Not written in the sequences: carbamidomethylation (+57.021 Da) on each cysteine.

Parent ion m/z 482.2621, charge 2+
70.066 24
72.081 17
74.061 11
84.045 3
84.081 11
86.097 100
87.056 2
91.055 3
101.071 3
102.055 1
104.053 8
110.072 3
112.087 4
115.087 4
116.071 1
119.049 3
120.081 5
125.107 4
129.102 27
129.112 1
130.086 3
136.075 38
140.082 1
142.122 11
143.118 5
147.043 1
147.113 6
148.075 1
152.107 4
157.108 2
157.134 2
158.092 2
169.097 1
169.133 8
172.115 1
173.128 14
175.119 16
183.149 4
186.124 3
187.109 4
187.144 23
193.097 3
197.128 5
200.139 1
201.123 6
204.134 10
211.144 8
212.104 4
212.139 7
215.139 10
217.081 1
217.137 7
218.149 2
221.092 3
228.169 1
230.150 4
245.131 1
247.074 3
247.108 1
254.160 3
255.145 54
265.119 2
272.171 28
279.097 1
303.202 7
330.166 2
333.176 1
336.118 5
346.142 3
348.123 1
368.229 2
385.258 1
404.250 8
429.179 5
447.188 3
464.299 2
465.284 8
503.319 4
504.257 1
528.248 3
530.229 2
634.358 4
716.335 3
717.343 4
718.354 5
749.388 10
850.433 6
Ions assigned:
m/z 147.113: y1
m/z 204.134: y2
m/z 303.202: y3
m/z 404.250: y4
m/z 503.319: y5
m/z 634.358: y6
m/z 749.388: y7
m/z 850.433: y8
m/z 215.139: b2
m/z 330.166: b3
m/z 129.102: y1-H2O
m/z 130.086: y1-NH3
m/z 186.124: y2-H2O
m/z 187.109: y2-NH3
m/z 197.128: b2-H2O
m/z 187.144: a2
m/z 346.142: internal-DMV
m/z 348.123: internal-TDM
m/z 447.188: internal-TDMV
m/z 72.081: Imm-V
m/z 74.061: Imm-T
m/z 84.081: Imm-K-NH3
m/z 86.097: Imm-L/I
m/z 104.053: Imm-M
Best match: LTDMVTVGK (secure)
PTMs: none
Molecular formula: C41H74N10O14S
Theoretical neutral mass: 962.5107 Da
Precursor mass error: -1.1 ppm
Matched intensity: 45%
Bonds covered: 8 of 8
Protein's organism: Escherichia coli
Observed mass: 962.510 Da
Order not fixed by the main ion series: none

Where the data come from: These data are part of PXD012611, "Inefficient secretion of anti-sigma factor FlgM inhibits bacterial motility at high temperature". The sample comes from Escherichia coli. The sample: run type: fraction series; material: cells; pool: peptides of all growth temperatures (37°C and 42°C); extract: high pH reversed-phase peptide fraction. The proteins were cleaved with trypsin. Source instrument: Q Exactive.